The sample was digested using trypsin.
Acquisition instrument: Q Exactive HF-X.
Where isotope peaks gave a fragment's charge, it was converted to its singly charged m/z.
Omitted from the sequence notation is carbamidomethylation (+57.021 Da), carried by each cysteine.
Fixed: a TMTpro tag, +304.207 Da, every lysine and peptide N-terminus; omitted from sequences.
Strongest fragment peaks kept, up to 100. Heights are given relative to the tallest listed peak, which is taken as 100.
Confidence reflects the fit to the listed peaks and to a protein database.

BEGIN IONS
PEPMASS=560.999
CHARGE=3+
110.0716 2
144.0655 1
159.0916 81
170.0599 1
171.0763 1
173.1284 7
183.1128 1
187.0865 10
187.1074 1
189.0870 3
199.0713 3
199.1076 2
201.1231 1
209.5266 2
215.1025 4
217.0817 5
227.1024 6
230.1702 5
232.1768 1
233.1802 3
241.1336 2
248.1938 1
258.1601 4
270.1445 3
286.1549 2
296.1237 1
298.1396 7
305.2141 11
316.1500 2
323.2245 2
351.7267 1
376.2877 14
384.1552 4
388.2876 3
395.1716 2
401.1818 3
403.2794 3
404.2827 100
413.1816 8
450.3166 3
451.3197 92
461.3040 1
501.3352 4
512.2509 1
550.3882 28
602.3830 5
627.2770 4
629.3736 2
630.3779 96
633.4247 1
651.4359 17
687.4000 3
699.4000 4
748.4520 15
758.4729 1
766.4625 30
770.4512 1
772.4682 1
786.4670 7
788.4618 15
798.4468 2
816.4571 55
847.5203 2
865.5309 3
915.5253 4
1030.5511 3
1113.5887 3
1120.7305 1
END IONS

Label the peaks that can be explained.
Imm-W (159.09), TV-CO internal (173.13), TV-H2O internal (183.11), VD-CO internal (187.11), DT-CO internal (189.09), DT-H2O internal (199.07), PE-CO internal (199.11), TV internal (201.12), VD internal (215.10), DT internal (217.08), PE internal (227.10), WV-CO internal (258.16), WV internal (286.15), VDT-H2O internal (298.14), whole tag (305.21), VDT internal (316.15), a(1) (376.29), PEW-H2O internal (395.17), WVD internal (401.18), b(1) (404.28), PEW internal (413.18), y(1) (451.32), b(2) (501.34), PEWV internal (512.25), y(2) (550.39), a(3) (602.38), PEWVD internal (627.28), b(3) (630.38), y(3)-H2O (633.42), y(3) (651.44), y(4)-H2O (748.45), y(4) (766.46), a(4) (788.46), b(4)-H2O (798.45), b(4) (816.46), y(5)-H2O (847.52), y(5) (865.53), b(5) (915.53), b(6) (1030.55), b(7)-H2O (1113.59)

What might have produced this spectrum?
{"VPEWVDTVK": "99%"}

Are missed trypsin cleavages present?
No missed cleavages.

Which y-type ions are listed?
y1, y2, y3, y4 and y5.